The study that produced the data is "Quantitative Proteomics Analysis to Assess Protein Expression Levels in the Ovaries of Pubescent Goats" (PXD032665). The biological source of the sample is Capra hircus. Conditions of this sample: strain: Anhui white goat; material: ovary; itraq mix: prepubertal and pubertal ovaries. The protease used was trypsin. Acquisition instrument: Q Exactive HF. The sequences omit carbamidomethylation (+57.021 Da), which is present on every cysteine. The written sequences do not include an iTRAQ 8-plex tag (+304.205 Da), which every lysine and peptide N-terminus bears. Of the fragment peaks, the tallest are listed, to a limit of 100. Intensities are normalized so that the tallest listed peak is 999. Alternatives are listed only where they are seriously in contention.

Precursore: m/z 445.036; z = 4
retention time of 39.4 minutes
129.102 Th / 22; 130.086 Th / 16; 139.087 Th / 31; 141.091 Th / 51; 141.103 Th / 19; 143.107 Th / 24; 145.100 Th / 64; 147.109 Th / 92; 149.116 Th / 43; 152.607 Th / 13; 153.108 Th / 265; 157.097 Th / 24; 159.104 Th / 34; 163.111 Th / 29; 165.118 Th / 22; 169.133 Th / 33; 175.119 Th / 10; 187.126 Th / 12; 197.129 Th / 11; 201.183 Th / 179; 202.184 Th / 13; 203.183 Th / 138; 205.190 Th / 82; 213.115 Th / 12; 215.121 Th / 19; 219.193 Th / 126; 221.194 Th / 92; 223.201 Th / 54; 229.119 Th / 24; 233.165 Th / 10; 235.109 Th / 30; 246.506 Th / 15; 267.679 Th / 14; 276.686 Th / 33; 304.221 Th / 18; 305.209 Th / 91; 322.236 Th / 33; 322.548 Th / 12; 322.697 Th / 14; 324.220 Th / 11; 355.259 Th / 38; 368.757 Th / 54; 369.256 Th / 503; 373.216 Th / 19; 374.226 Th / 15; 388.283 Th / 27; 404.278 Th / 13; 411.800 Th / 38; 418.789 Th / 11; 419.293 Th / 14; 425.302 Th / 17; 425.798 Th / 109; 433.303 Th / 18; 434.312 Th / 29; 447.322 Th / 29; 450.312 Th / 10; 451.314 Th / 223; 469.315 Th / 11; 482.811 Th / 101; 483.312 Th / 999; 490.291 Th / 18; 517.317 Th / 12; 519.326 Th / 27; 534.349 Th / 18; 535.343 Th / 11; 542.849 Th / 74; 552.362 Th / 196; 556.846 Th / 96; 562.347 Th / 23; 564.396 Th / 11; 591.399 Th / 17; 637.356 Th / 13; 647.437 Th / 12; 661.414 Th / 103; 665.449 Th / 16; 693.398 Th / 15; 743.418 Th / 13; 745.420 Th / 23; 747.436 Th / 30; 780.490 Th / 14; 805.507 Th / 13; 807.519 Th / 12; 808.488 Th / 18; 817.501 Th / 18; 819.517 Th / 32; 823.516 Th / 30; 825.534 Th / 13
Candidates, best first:
- KIDFLTK: secure
Formula: C62[13C]21H141N18[15N]3O20; Monoisotopic mass: 1776.1277 Da; Explained intensity: 47%
What each peak is: 229.119 internal-ID, 267.679 y2-18^2, 276.686 y2^2, 305.209 tag ion, 324.220 y3-18^2, 369.256 b1^2, 425.798 b2^2, 433.303 y1-18, 451.314 y1, 483.312 b3^2, 534.349 y2-18, 552.362 y2, 556.846 b4^2, 647.437 y3-18, 665.449 y3